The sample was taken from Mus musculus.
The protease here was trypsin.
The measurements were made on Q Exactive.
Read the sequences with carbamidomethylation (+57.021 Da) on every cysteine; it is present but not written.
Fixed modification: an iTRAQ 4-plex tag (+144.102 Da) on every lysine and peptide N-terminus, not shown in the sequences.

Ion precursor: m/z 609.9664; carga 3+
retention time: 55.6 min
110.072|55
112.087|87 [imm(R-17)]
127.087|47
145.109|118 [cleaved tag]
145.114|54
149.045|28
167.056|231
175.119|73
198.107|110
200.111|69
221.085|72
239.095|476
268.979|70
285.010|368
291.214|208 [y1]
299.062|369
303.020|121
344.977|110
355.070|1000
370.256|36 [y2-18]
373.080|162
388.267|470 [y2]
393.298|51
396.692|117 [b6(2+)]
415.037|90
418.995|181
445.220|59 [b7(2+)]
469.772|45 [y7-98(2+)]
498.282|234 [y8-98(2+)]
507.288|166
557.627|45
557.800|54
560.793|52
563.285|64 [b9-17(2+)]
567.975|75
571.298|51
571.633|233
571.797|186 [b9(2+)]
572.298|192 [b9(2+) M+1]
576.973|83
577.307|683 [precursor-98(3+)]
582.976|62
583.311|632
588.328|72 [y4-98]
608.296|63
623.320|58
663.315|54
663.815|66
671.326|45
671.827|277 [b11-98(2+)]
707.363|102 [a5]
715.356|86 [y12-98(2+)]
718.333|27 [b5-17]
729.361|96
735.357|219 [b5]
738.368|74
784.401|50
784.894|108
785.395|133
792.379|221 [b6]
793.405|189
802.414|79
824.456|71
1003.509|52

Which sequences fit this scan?
RMSSEGPPRMS(ph)PK, very high

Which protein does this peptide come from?
Ataxin-2 (Atxn2, O70305), residues 583 to 595.

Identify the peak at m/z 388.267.
The ion y2 accounts for m/z 388.267: the last 2 residues (PK), charge 1+.

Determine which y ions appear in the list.
y1 and y2.